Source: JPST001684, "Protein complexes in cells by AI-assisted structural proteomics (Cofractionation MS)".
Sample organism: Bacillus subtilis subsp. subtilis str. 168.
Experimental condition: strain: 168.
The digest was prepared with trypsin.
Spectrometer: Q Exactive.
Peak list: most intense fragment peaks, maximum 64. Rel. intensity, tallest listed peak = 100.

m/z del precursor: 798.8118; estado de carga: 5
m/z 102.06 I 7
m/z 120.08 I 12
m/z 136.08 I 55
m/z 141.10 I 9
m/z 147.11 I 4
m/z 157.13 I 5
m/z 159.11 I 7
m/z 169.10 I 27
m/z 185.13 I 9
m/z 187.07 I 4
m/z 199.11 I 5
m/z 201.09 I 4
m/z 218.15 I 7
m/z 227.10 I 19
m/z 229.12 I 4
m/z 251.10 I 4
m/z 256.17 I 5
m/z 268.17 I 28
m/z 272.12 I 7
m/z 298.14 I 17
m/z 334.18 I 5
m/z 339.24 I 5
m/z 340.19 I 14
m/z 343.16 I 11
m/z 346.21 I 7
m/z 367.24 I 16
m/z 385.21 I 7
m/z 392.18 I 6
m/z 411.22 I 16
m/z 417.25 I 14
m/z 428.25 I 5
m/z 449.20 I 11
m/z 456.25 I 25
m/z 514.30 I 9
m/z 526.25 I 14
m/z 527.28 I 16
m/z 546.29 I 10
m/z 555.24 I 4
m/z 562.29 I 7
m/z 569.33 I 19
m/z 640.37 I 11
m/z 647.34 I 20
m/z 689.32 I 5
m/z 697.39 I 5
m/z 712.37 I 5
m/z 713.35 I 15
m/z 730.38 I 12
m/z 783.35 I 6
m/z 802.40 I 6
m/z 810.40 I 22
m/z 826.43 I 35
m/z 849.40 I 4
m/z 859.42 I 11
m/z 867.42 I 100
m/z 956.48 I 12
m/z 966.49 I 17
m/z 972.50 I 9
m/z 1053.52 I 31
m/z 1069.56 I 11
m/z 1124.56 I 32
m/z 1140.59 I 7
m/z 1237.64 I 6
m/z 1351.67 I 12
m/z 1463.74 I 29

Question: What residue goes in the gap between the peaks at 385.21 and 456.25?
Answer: The gap equals 71.04 and corresponds to alanine (A), which has a residue mass of 71.04.

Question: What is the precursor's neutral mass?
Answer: 3989.023 Da; that is (m/z − 1.00728) times 5.

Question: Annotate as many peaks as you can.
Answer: 147.11 [y1 +K], 218.15 [y2 +A], 346.21 [y3 +Q], 417.25 [y4 +A], 546.29 [y5 +E], 647.34 [y6 +T], 810.40 [y7 +Y], 867.42 [y8 +G], 966.49 [y9 +V], 1053.52 [y10 +S], 1124.56 [y11 +A], 1237.64 [y12 +L], 1463.74 [y14 +PE], 185.13 [b2 +IA], 256.17 [b3 +A], 385.21 [b4 +E], 456.25 [b5 +A], 569.33 [b6 +I], 640.37 [b7 +A], 697.39 [b8 +G], 826.43 [b9 +E], 1351.67 [b14], 849.40 [y8-H2O], 157.13 [a2], 428.25 [a5], 141.10 [int(PA-CO)], 169.10 [int(PA)], 187.07 [int(GE)], 199.11 [int(EP-CO)], 201.09 [int(AE)], 227.10 [int(EP)], 229.12 [int(ID)], 268.17 [int(GIP)], 272.12 [int(AAE)], 298.14 [int(EPA)], 334.18 [int(YLG)], 340.19 [int(PEL)], 343.16 [int(AAEA)], 367.24 [int(PAVV)], 392.18 [int(IDY)], 411.22 [int(PAEI)], 449.20 [int(DYLG)], 514.30 [int(PAVVF)], 526.25 [int(PAEID)], 689.32 [int(PAEIDY)], 102.06 [immonium E], 120.08 [immonium F], 136.08 [immonium Y]

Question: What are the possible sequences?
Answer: IAAEAIAGEPAEIDYLGIPAVVFSEPELASVGYTEAQAK
Estimated probability: 99%

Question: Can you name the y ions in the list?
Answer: y1, y2, y3, y4, y5, y6, y7, y8, y9, y10, y11, y12 and y14.

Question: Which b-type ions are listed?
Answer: b2, b3, b4, b5, b6, b7, b8, b9 and b14.

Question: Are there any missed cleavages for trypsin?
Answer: None present.